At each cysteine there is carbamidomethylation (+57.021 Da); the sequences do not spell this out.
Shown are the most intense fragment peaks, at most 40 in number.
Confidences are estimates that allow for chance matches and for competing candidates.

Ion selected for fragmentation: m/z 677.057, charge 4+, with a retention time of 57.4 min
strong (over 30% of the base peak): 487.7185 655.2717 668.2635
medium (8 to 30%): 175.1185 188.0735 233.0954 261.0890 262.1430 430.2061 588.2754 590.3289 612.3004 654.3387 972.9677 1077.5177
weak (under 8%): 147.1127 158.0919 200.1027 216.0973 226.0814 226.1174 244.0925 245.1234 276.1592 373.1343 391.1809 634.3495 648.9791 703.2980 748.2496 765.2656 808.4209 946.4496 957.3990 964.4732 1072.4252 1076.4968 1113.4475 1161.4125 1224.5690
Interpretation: MENEEQPQDERKPEVTCTLEDK, probability 0.60
Interpreted peaks:
y1: 147.11
y2: 262.14
y3: 391.18
y16^2: 972.97
y16^3: 648.98
b2: 261.09
y9-18: 1076.50
a2: 233.10

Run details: The specimen is from Homo sapiens. Sample conditions: material: primary meningeal cells; extract: tryptic digest, total proteome. Proteins were subjected to digestion with trypsin. The measurements were made on Q Exactive HF.